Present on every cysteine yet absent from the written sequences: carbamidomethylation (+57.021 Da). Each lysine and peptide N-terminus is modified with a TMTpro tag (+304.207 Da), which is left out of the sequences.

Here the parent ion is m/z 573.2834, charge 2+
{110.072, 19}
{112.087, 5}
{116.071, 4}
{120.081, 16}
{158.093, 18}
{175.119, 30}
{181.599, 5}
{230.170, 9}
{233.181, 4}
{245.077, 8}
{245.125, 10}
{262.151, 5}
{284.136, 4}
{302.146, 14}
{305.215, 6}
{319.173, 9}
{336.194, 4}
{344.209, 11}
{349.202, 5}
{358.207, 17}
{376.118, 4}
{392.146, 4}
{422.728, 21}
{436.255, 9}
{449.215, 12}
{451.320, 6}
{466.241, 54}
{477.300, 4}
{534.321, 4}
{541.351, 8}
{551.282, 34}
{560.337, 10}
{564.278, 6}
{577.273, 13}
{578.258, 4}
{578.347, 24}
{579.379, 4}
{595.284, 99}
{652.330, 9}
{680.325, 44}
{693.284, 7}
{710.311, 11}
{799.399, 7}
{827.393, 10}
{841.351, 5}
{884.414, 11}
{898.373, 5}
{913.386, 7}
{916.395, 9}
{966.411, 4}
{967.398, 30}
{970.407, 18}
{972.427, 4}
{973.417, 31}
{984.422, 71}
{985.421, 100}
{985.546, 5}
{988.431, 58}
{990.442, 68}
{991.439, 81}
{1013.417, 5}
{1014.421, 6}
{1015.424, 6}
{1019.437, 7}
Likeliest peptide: MDEFGSR [99%]
Mods: only the fixed ones
Theoretical neutral mass: 1144.5507 Da
Error: +1.3 ppm
Explained intensity: 39%
Cleavages seen: 6 of 6
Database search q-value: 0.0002
Order not shown by the fragments: none
Assigned peaks: immonium R-17 (112.087) | immonium F (120.081) | y1-17 (158.093) | y1 (175.119) | y2-17 (245.125) | y2 (262.151) | y3-17 (302.146) | cleaved tag (305.215) | y3 (319.173) | int. DEF (392.146) | b1 (436.255) | y4-17 (449.215) | y4 (466.241) | b2 (551.282) | precursor-18^2 (564.278) | y5-18 (577.273) | y5-17 (578.258) | y5 (595.284) | a3 (652.330) | b3 (680.325) | y6-17 (693.284) | y6 (710.311) | a4 (799.399) | b4 (827.393) | b5 (884.414)

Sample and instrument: Derived from Mus musculus. The sample: multiplex: pooled TMTpro-16plex channels of mixed experimental conditions. Peptides were produced with trypsin as the protease. Instrument and fragmentation method: Orbitrap Eclipse, HCD.